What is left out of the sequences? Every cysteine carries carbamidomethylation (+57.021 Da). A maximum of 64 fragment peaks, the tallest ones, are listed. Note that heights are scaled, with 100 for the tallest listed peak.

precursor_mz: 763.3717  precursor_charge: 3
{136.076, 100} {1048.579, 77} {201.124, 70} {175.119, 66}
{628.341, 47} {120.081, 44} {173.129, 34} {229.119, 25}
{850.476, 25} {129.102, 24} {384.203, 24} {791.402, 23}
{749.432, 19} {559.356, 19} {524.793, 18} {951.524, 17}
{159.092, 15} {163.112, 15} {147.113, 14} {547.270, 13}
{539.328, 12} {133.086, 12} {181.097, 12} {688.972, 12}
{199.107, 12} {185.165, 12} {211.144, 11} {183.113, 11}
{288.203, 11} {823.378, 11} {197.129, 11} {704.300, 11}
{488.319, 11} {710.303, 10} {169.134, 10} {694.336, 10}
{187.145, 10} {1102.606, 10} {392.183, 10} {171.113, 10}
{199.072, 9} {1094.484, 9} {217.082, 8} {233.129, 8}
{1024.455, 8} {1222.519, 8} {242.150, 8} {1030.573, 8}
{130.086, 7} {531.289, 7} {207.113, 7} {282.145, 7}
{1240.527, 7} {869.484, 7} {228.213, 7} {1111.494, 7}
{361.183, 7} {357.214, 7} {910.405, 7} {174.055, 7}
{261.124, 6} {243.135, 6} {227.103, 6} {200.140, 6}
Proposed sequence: VFHYFESNSEPTTW(+3.99)ASIIR (confidence 0.90)
PTMs: oxidation to kynurenine on W14
Formula: C105H150N26O32
Precursor error: +1.0 ppm
Protein: Focal adhesion kinase 1 (PTK2, Q05397)
Protein positions: 39-57
Observed mass: 2287.093 Da
Order not shown by the fragments: V1-H3, S16-I17
Identified fragments: 136.076: immonium Y, 1048.579: y9, 201.124: internal SI, 175.119: y1, 120.081: immonium F, 173.129: internal SI-CO, 850.476: y7, 384.203: b3, 749.432: y6, 559.356: y5, 524.793: y9^2, 951.524: y8, 159.092: immonium W, 547.270: b4, 181.097: internal PT-H2O, 199.107: internal PT, 183.113: internal SI-H2O, 288.203: y2, 823.378: b6, 488.319: y4, 694.336: b5, 171.113: internal PT-CO, 199.072: internal ES-H2O, 217.082: internal ES, 1024.455: b8, 1222.519: b10-H2O, 1030.573: y9-H2O, 1240.527: b10, 1111.494: b9, 910.405: b7, 227.103: internal EP

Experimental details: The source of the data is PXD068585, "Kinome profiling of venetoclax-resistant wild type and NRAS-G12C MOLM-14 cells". The sample material stems from Homo sapiens. Experimental condition: strain: MOLM-14; material: cells; genotype: NRAS G12C; extract: multiplexed kinase inhibitor bead enrichment. Cleaved with trypsin. The mass spectrometer used was Q Exactive HF, with HCD as the fragmentation method.